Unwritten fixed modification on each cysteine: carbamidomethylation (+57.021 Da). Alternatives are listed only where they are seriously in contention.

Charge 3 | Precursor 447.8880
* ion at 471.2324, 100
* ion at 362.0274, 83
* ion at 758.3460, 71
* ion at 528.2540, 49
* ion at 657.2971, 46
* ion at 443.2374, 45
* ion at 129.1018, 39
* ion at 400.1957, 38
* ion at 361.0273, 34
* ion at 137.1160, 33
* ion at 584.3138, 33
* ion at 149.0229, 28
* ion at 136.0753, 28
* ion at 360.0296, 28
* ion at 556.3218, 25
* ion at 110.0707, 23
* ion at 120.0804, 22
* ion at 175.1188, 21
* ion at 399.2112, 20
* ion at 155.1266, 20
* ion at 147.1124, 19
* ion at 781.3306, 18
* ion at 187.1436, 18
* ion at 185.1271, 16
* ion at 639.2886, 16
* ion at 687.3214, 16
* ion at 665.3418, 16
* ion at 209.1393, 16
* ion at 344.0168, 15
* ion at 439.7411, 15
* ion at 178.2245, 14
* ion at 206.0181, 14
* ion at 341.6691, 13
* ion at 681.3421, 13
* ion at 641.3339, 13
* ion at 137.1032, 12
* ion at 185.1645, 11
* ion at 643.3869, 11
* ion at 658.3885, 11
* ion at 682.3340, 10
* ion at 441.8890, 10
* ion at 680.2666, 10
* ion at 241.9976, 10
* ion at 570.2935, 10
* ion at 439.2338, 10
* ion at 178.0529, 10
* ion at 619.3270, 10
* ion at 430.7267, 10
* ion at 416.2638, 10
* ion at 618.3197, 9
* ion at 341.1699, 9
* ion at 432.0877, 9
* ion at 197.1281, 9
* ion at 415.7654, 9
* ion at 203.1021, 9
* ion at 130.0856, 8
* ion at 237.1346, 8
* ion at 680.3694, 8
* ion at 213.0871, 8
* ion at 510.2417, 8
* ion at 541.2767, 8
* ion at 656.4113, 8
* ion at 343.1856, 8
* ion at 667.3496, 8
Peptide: RDQALTEEH[+15.9949]AR, 75%
Measured neutral mass: 1340.642 Da
Ion assignments:
175.12	y1
399.21	y3
528.25	y4
657.30	y5
758.35	y6
400.20	b3
471.23	b4
584.31	b5
343.19	b6^2
510.24	y4-18
639.29	y5-18
667.35	b6-18
443.24	a4
556.32	a5
441.89	p-18^3
110.07	Imm-H

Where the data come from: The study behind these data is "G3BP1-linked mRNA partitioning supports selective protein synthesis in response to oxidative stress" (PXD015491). In terms of species, the sample is from Homo sapiens. The study asks how the stress granule nucleator G3BP1 partitions mRNAs and proteins under arsenite-induced oxidative stress in prostate cancer PC-3 cells. For proteomics, APEX proximity labelling compared heavy SILAC cells expressing APEX-G3BP1 with light SILAC cells expressing empty APEX vector, with or without arsenite. Biotinylated proteins were pulled down with streptavidin and the light and heavy samples were mixed per run. The sample: strain: PC-3; material: cells; extract: streptavidin pull-down of APEX-biotinylated proteins; silac mix: light empty-vector APEX control and heavy APEX-G3BP1. The digesting enzyme was trypsin. The mass spectrometer used was Orbitrap Fusion Lumos, with HCD as the fragmentation method.